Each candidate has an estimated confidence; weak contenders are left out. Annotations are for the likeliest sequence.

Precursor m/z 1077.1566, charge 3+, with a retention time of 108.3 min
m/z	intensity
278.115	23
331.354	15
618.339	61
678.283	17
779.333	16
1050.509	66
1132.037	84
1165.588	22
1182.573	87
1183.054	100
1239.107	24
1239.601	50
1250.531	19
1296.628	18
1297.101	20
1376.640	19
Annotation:
y(5)	618.339
y(18)++	1050.509
y(19)++	1132.037
y(20)++	1182.573
y(21)++	1239.107
y(22)++	1296.628
y(23)++	1376.640
int(YN)	278.115
y(21)++ iso1	1239.601
Sequence: EAYNC(cam)DITYSTNAEIGFDYLRDNMVVR (90%)
Modifications: carbamidomethylation on C5; Theoretical neutral mass: 3228.4492 Da; Precursor mass error: -0.4 ppm; Intensity explained: 68%; Bond coverage: 7 of 26; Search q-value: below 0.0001; From protein: Protein translocase subunit SecA (secA, Q8DSF0); Location: 166-192; Species: Streptococcus mutans

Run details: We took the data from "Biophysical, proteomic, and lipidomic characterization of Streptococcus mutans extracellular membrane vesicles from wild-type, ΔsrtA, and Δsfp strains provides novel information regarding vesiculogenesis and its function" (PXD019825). Derived from Streptococcus mutans serotype C. Conditions of this sample: material: cytoplasmic membrane; medium: Terleckyj defined medium; genotype: srtA deletion. Proteins were cut into peptides with trypsin. Mass spectrometer used: Q Exactive HF.